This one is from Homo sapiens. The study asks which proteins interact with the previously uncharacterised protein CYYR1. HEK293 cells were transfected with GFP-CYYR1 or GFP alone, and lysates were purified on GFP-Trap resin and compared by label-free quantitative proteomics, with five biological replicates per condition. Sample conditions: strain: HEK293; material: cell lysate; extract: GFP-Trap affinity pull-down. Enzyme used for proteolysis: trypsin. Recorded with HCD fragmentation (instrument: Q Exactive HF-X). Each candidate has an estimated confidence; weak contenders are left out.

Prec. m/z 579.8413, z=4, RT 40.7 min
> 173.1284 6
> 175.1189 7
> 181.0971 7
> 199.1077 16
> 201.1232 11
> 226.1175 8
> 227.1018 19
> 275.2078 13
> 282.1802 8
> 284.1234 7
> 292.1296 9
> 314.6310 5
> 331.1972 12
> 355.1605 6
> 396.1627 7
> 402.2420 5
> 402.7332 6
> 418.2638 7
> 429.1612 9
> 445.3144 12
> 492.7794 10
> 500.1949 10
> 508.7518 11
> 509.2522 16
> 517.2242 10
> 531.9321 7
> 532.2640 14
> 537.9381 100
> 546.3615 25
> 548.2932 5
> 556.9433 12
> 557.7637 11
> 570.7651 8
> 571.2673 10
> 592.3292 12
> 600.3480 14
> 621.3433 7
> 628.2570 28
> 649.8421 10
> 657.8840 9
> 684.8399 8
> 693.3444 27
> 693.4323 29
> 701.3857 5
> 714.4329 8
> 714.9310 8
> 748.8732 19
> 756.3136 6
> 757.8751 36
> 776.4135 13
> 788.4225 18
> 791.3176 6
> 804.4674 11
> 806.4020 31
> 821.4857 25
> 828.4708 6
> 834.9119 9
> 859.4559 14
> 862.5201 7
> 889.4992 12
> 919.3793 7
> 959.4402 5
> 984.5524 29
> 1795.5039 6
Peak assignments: 201.1232 [y4-NH3++]; 331.1972 [y6++]; 418.2638 [y4]; 546.3615 [y5]; 592.3292 [b10-H2O++]; 621.3433 [b5]; 657.8840 [b11++]; 714.4329 [b12++]; 714.9310 [b12++ isotope]; 776.4135 [y7]; 828.4708 [b14++]; 862.5201 [b7]; 889.4992 [y8]
Shortlist:
  VLHRDLKPQNLLIDDKGTIK: fairly confident, 90%
Mods: none; Chemical formula: C103H178N30O30; Explained intensity: 16%; Taxon: Homo sapiens; Measured neutral mass: 2315.336 Da; Stretches of unproven order: V1-D5, L6-K7, P8-L11, G17-K20
Likely interfering peptide: AGPESDAQYQFTGIKK [z=3] - 226.1175 [b3]; 275.2078 [y2]; 355.1605 [b4]; 445.3144 [y4]; 628.2570 [b7]; 693.4323 [y6]; 756.3136 [b8]; 821.4857 [y7]; 919.3793 [b9]; 984.5524 [y8]